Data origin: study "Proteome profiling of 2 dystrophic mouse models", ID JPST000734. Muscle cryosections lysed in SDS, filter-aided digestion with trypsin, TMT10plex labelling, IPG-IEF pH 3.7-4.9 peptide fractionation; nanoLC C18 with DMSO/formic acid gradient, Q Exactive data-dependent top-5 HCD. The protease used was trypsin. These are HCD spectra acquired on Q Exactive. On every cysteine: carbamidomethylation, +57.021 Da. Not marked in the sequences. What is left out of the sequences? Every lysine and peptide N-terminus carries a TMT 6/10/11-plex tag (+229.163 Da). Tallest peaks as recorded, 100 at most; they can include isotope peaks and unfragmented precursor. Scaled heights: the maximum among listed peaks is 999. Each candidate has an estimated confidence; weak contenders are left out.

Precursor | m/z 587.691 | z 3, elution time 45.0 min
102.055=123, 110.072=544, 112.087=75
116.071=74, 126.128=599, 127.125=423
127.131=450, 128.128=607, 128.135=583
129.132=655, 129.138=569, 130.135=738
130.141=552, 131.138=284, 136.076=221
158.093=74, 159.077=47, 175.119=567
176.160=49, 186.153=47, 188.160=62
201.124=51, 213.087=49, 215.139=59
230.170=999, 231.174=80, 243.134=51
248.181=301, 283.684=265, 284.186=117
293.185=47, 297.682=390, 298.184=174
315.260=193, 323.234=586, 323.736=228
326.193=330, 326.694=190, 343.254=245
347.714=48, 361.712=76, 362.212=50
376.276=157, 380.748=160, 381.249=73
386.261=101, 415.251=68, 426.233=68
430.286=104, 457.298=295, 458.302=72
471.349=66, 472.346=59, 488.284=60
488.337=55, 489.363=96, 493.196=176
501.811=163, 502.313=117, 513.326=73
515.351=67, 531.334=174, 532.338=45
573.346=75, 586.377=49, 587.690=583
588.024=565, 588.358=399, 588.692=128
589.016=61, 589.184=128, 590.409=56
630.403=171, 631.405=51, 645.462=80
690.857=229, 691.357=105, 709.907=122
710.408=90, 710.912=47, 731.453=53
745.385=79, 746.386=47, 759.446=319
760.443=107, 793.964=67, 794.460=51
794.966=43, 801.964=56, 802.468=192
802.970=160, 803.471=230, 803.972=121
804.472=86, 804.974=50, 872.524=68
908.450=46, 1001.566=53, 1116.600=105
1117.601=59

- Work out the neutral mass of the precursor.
  In daltons, 1760.051, from (m/z − 1.00728) × 3.

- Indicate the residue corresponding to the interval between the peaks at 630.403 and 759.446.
  The two peaks differ by 129.043; this matches glutamate (E), residue mass 129.043.

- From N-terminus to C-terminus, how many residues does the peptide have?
  Length: 11 residues.

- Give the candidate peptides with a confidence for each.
  ISTVELEDLKR, 99%

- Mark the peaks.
  102.055 = E immonium, 112.087 = R-NH3 immonium, 126.128 = tag reporter, 127.125 = tag reporter, 127.131 = tag reporter, 128.128 = tag reporter, 128.135 = tag reporter, 129.132 = tag reporter, 129.138 = tag reporter, 130.135 = tag reporter, 130.141 = tag reporter, 131.138 = tag reporter, 158.093 = y1-NH3+, 175.119 = y1+, 230.170 = intact tag, 231.174 = intact tag isotope, 315.260 = a1+, 323.234 = y3++, 323.736 = y3++ isotope, 343.254 = b1+, 380.748 = y4++, 381.249 = y4++ isotope, 430.286 = b2+, 501.811 = y6++, 502.313 = y6++ isotope, 513.326 = b3-H2O+, 515.351 = y2-NH3+, 531.334 = b3+, 532.338 = b3+ isotope, 586.377 = int(DLK), 587.690 = prec+++, 588.024 = prec+++ isotope, 588.358 = prec+++ 2nd isotope, 588.692 = prec+++ 3rd isotope, 630.403 = b4+, 631.405 = b4+ isotope, 645.462 = y3+, 709.907 = y10++, 710.408 = y10++ isotope, 710.912 = y10++ 2nd isotope, 731.453 = a5+, 759.446 = b5+, 760.443 = b5+ isotope, 872.524 = b6+, 1001.566 = b7+, 1116.600 = b8+, 1117.601 = b8+ isotope
Looks chimeric with: IGGHGAEYGAEALER, charge 3, m/z 586.97; its peaks: 457.298 = b3+, 488.284 = y4+, 745.385 = y7+, 908.450 = y8+